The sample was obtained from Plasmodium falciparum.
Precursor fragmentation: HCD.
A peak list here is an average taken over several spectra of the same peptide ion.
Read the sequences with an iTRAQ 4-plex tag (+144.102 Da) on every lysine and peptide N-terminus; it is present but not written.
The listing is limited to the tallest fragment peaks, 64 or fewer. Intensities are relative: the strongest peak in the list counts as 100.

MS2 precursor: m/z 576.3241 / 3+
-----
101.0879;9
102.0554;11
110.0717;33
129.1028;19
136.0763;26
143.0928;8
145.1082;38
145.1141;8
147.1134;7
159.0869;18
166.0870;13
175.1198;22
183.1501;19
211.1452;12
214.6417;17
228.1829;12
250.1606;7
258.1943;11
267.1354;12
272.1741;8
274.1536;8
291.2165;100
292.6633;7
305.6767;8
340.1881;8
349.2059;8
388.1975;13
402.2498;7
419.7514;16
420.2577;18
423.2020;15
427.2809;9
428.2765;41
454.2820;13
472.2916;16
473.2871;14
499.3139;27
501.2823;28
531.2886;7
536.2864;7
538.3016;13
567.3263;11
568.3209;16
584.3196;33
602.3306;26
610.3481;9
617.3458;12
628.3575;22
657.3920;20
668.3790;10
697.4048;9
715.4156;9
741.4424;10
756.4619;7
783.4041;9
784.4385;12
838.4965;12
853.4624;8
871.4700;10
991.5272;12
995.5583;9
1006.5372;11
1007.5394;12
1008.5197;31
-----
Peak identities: [(102.06, "immonium E"), (110.07, "immonium H"), (145.11, "tag ion"), (183.15, "PL-CO internal"), (211.15, "PL internal"), (214.64, "y2²⁺"), (250.16, "y3²⁺"), (274.15, "b1"), (291.22, "y1"), (305.68, "y4-H2O²⁺"), (340.19, "PLE internal"), (388.20, "b2"), (419.75, "y6²⁺"), (428.28, "y2"), (473.29, "a3"), (499.31, "y3"), (501.28, "b3"), (584.32, "b4-H2O"), (602.33, "b4"), (610.35, "y4-H2O"), (628.36, "y4"), (697.40, "b5-H2O"), (715.42, "b5"), (741.44, "y5"), (784.44, "b6-H2O"), (838.50, "y6"), (871.47, "b7-H2O")]
Shortlist:
1. ENLTISSPLEAHK: 0.99
Modified residues: only the fixed ones | Calculated mass: 1725.9505 Da | Explained intensity: 55% | Order not fixed by the main ion series: none